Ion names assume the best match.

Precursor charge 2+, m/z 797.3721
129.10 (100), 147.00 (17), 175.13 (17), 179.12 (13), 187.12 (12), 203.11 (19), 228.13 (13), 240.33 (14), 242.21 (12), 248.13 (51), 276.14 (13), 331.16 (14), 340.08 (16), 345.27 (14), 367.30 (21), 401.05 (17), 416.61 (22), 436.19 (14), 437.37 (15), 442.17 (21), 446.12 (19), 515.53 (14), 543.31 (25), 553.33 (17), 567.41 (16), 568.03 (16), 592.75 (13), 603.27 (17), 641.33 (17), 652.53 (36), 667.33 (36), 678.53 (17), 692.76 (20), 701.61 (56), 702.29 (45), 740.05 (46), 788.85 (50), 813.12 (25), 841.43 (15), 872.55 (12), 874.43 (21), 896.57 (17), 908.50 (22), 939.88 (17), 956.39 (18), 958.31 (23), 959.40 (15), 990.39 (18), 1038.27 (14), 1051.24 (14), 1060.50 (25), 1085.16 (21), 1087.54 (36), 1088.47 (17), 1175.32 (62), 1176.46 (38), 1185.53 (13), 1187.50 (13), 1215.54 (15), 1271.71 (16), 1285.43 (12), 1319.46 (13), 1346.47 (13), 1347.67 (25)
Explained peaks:
- 129.10: y1-H2O
- 147.00: y1
- 248.13: y2
- 740.05: y13++ or b7
- 958.31: b9
- 959.40: b9 13C
- 1038.27: y9
- 1087.54: b10
- 1088.47: b10 13C
- 1215.54: b11
- 1346.47: b12
- 1347.67: y12-NH3
Assignment: DNGIRPSSMEQMTK - 0.98
Theoretical neutral mass: 1592.7287 Da
Explained intensity: 26%
Backbone bonds with an ion: 6 of 13
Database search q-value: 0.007

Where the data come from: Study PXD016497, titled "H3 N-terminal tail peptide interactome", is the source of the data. The sample was sourced from Xenopus laevis. Streptavidin beads carrying biotinylated H3.3 tail peptides incubated with interphase or mitotic egg extracts, washed, on-bead trypsin/LysC digestion, C18 StageTip desalting; RSLCnano nanoLC coupled to an Orbitrap Fusion Tribrid; Sequest HF search (Proteome Discoverer). The digesting enzyme was trypsin. MS/MS fragmentation: HCD. The fragment scans are low resolution (about ±0.5 m/z).